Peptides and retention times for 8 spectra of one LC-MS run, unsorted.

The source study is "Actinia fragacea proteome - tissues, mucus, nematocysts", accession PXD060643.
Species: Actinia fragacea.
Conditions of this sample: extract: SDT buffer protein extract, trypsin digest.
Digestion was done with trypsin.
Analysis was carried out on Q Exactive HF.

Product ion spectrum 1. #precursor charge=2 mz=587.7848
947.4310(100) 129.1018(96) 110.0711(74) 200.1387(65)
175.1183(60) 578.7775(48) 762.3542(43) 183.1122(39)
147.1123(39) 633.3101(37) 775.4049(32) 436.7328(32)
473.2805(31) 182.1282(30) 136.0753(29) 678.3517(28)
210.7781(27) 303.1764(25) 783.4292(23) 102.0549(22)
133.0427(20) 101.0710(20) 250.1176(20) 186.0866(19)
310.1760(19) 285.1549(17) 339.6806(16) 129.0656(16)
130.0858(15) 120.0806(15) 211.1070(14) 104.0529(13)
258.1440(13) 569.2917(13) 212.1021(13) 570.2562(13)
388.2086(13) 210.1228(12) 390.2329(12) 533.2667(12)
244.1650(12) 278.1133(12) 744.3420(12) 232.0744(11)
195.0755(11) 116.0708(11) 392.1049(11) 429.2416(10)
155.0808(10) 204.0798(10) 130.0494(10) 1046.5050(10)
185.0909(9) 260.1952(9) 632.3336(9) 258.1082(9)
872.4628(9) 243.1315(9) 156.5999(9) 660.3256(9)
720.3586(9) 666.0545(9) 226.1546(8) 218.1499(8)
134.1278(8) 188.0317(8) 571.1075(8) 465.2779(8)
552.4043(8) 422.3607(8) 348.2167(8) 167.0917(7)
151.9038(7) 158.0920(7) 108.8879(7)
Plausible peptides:
1. QVGQEC(+57.02)GIQR (secure, 99%)
Assigned peaks: a1 (101.0710); Imm-E (102.0549); Imm-C(cam) (133.0427); y1-17 (158.0920); y1 (175.1183); a2 (200.1387); b2-18 (210.1228); b2-17 (211.1070); b3 (285.1549); y2 (303.1764); y4 (473.2805); precursor-18(2+) (578.7775); y5 (633.3101); y6-18 (744.3420); y6 (762.3542); y8 (947.4310); y9 (1046.5050)
tR = 14.2 min

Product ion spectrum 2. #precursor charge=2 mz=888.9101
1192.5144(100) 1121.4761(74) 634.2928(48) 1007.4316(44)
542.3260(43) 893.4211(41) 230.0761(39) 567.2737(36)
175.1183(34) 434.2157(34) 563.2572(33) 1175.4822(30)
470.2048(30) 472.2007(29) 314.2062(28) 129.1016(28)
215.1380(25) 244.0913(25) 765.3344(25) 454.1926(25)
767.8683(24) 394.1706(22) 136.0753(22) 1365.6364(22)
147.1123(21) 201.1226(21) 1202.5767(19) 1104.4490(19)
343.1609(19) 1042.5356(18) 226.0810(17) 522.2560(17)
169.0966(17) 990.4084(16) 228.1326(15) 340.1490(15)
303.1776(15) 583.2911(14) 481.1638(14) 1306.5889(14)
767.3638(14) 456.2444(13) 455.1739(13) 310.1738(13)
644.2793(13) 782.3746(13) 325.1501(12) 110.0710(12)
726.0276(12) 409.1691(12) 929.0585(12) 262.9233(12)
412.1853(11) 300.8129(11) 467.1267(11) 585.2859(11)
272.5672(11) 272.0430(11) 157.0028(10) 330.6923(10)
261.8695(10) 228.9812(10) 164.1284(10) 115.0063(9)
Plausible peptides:
1. ELDNLANNQMAEMQR (probable, 90%)
Assigned peaks: y1 (175.1183); a2 (215.1380); int NL (228.1326); int DN (230.0761); y2 (303.1776); b3-18 (340.1490); int LDN (343.1609); y3 (434.2157); b4-18 (454.1926); b4-17 (455.1739); int LDNL (456.2444); b4 (472.2007); y4 (563.2572); b5-18 (567.2737); b5 (585.2859); y5 (634.2928); y6 (765.3344); y8-17 (990.4084); y8 (1007.4316); y9-17 (1104.4490); y9 (1121.4761); y10-17 (1175.4822); y10 (1192.5144)
tR = 43.2 min

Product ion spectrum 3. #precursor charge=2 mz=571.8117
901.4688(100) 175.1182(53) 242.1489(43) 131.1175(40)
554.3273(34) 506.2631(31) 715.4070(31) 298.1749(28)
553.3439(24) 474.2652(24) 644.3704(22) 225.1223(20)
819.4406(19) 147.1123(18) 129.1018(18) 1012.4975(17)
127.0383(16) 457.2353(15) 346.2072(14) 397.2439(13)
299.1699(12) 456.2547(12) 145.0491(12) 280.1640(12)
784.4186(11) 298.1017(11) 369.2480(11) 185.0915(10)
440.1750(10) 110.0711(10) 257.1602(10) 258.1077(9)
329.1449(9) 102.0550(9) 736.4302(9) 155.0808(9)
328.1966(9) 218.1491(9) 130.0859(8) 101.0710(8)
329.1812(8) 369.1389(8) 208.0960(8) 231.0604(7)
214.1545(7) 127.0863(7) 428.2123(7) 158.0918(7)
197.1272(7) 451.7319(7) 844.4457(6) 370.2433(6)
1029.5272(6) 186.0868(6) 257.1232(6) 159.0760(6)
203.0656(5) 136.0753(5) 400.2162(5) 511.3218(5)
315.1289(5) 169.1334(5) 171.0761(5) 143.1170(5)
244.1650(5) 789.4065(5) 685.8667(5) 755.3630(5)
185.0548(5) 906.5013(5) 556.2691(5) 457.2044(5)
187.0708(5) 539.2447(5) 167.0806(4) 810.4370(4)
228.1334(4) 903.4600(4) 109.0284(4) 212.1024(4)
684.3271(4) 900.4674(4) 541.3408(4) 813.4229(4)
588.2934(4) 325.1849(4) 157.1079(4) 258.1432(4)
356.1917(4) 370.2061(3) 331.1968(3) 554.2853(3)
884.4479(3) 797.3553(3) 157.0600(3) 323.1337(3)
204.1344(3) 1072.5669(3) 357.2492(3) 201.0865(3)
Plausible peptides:
1. IQGEAAVQQAK (secure, 99%)
Assigned peaks: Imm-Q (101.0710); Imm-E (102.0550); y1-18 (129.1018); y1-17 (130.0859); y1 (147.1123); a2 (214.1545); y2 (218.1491); b2-17 (225.1223); b2 (242.1489); int GEA (258.1077); b3 (299.1699); int QGE (315.1289); y3-18 (328.1966); int GEAA (329.1449); y3-17 (329.1812); y3 (346.2072); int VQQ (356.1917); int AAVQ (370.2061); a4 (400.2162); b4 (428.2123); y4-18 (456.2547); y4-17 (457.2353); y4 (474.2652); y10-18(2+) (506.2631); y6 (644.3704); y7 (715.4070); y8 (844.4457); y9-17 (884.4479); y9 (901.4688); y10-17 (1012.4975); y10 (1029.5272)
tR = 14.7 min

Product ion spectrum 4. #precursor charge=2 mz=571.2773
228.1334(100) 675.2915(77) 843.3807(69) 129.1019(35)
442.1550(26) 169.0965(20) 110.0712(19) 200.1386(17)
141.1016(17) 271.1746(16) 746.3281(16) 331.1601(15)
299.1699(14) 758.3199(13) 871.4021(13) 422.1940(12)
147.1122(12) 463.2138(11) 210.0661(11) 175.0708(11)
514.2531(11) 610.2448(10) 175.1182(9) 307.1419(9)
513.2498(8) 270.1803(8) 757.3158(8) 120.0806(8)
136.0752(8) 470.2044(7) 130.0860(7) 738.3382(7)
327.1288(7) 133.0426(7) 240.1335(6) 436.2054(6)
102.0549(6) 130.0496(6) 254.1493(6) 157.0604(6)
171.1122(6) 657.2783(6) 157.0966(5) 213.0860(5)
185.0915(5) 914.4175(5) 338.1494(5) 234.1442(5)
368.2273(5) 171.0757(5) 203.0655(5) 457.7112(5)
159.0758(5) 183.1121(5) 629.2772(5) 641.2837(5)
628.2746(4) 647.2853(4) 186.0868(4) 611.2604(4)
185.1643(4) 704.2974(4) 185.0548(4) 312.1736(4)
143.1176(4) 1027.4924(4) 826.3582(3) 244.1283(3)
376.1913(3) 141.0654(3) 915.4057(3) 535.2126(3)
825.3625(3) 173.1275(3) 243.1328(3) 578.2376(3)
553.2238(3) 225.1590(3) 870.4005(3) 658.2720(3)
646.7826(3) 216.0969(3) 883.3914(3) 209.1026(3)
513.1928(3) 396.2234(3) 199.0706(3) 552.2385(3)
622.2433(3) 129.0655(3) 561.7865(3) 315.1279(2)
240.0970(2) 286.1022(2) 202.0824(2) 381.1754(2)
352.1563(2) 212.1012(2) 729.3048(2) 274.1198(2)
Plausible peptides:
1. GGLAPAPDNDKS (secure, 99%)
Assigned peaks: int AP-28 (141.1016); int GL-28 (143.1176); int AP (169.0965); int GL (171.1122); int PD-28 (185.0915); a3 (200.1386); int PD (213.0860); b3 (228.1334); y2 (234.1442); int APA (240.1335); int DK (244.1283); a4 (271.1746); b4 (299.1699); int PDN (327.1288); y3-18 (331.1601); y6(2+) (338.1494); a5 (368.2273); int PAPD (381.1754); b5 (396.2234); y8(2+) (422.1940); int PDND (442.1550); y9(2+) (457.7112); y4 (463.2138); y10(2+) (514.2531); y5 (578.2376); int PAPDND (610.2448); y6-18 (657.2783); y6 (675.2915); y7-17 (729.3048); y7 (746.3281); y8-18 (825.3625); y8-17 (826.3582); y8 (843.3807); y9 (914.4175); y10 (1027.4924)
tR = 15.3 min

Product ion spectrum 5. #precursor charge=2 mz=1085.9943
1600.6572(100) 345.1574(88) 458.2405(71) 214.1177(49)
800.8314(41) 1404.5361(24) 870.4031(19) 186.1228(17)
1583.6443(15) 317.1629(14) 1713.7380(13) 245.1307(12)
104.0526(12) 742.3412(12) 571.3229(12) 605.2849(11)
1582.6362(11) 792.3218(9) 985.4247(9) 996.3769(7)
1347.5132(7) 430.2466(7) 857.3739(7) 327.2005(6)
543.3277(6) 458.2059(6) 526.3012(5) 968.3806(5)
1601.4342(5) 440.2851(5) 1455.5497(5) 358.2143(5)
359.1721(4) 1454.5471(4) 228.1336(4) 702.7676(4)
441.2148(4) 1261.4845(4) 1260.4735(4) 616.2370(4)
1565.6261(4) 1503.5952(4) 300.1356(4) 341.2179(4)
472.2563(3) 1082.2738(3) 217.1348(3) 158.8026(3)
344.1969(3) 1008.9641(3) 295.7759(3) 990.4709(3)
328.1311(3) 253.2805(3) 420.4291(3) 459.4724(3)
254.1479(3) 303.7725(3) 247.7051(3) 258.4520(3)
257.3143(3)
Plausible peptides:
1. NVMLLPVGSC(+57.02)DDGAHSQNEK (secure, 99%)
Assigned peaks: Imm-M (104.0526); a2 (186.1228); b2 (214.1177); int ML-28 (217.1348); int ML (245.1307); int PVG (254.1479); a3 (317.1629); b3-17 (328.1311); int VML (344.1969); b3 (345.1574); int MLL (358.2143); a4 (430.2466); b4-17 (441.2148); b4 (458.2405); a5 (543.3277); b5 (571.3229); y5 (605.2849); int PVGSC(+57.02)D (616.2370); y13(2+) (702.7676); y6 (742.3412); y15-17(2+) (792.3218); y15(2+) (800.8314); y16(2+) (857.3739); y8 (870.4031); y9 (985.4247); y11 (1260.4735); y11 iso1 (1261.4845); y12 (1347.5132); y13 (1404.5361); y14 (1503.5952); y15-18 (1582.6362); y15-18 iso1 (1583.6443); y15 (1600.6572); y16 (1713.7380)
tR = 39.6 min

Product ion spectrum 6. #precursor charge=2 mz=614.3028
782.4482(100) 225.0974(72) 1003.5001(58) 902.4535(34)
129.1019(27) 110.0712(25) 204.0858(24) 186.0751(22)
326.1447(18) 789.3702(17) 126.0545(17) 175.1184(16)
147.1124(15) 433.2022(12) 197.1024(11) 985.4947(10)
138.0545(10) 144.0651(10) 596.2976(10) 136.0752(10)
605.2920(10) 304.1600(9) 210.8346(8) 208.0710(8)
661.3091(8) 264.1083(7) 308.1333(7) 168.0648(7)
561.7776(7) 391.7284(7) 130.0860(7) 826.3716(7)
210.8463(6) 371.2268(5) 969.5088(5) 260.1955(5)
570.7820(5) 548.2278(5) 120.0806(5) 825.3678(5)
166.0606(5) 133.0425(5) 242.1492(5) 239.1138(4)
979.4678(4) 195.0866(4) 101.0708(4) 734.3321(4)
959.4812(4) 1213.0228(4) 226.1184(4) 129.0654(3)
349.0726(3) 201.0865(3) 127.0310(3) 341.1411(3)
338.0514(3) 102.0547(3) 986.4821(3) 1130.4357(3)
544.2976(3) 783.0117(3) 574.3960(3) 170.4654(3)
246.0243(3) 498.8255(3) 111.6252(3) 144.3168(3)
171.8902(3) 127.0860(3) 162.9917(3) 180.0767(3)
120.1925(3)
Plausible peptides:
1. SHTIQLDEER (secure, 99%)
Assigned peaks: Imm-Q (101.0708); Imm-E (102.0547); Imm-H (110.0712); y1 (175.1184); a2 (197.1024); b2 (225.0974); int HT (239.1138); int IQ (242.1492); y2 (304.1600); b3-18 (308.1333); b3 (326.1447); y3 (433.2022); y4 (548.2278); y9-18(2+) (561.7776); y9(2+) (570.7820); precursor-18(2+) (605.2920); y5 (661.3091); y6 (789.3702); y7 (902.4535); y8-18 (985.4947); y8-17 (986.4821); y8 (1003.5001)
tR = 16.2 min

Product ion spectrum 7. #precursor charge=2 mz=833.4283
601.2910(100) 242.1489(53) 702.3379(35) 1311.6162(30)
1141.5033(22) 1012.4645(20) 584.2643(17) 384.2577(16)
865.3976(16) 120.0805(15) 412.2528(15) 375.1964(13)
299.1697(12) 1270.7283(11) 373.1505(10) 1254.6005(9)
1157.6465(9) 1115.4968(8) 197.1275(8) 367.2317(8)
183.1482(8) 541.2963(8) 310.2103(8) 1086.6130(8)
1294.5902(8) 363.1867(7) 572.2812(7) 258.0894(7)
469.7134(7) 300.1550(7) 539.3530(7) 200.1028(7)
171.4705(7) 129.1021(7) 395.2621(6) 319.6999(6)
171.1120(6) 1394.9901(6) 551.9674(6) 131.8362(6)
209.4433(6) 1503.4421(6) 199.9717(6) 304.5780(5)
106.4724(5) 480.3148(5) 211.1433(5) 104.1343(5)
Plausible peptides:
1. AGLLGLEFYTPENNK (secure, 99%)
Assigned peaks: Imm-F (120.0805); y1-18 (129.1021); int GL (171.1120); b3 (242.1489); int GLE (300.1550); y3 (375.1964); a5 (384.2577); b5 (412.2528); y5-17 (584.2643); y5 (601.2910); y6 (702.3379); y7 (865.3976); y8 (1012.4645); y9 (1141.5033); y10 (1254.6005); y11-17 (1294.5902); y11 (1311.6162)
tR = 66.6 min

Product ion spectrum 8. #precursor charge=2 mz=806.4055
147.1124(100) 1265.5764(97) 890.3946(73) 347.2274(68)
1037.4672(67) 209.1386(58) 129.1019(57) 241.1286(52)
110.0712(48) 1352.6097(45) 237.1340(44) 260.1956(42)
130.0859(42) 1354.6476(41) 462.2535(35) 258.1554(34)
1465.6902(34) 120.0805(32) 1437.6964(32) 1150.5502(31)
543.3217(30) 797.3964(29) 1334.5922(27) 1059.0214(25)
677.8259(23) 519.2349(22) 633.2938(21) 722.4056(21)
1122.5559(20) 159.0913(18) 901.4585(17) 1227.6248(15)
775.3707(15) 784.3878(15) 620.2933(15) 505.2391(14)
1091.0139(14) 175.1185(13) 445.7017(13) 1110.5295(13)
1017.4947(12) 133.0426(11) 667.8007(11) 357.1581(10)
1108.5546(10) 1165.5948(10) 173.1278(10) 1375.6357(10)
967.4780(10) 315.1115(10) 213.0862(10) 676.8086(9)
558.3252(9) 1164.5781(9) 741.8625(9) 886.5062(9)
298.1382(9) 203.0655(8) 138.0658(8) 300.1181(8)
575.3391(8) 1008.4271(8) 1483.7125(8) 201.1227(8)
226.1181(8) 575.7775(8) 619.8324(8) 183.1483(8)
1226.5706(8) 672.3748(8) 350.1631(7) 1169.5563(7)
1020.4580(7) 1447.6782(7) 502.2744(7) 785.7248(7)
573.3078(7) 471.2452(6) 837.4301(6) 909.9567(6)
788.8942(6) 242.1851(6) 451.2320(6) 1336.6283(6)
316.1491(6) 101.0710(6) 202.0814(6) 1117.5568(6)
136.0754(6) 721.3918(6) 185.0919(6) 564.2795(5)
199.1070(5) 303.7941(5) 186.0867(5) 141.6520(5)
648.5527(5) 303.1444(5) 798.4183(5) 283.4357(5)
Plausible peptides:
1. TRPFGSEDFIDSLK (secure, 99%)
Assigned peaks: Imm-F (120.0805); y1-18 (129.1019); y1-17 (130.0859); y1 (147.1124); int SL-28 (173.1278); int SL (201.1227); int DS (203.0655); b2-17 (241.1286); y2-18 (242.1851); b2 (258.1554); y2 (260.1956); int IDS-18 (298.1382); int IDS (316.1491); y3 (347.2274); b8(2+) (445.7017); y4 (462.2535); b4 (502.2744); b9(2+) (519.2349); y5 (575.3391); b10(2+) (575.7775); y11-18(2+) (620.2933); b11(2+) (633.2938); b12-18(2+) (667.8007); b12(2+) (676.8086); y12(2+) (677.8259); y6 (722.4056); b7 (775.3707); precursor-18(2+) (797.3964); y7 (837.4301); b8 (890.3946); b9 (1037.4672); y10 (1110.5295); a10 (1122.5559); b10 (1150.5502); b11 (1265.5764); b12-18 (1334.5922); y12-18 (1336.6283); b12 (1352.6097); y12 (1354.6476); a13 (1437.6964); b13-18 (1447.6782); b13 (1465.6902)
tR = 51.8 min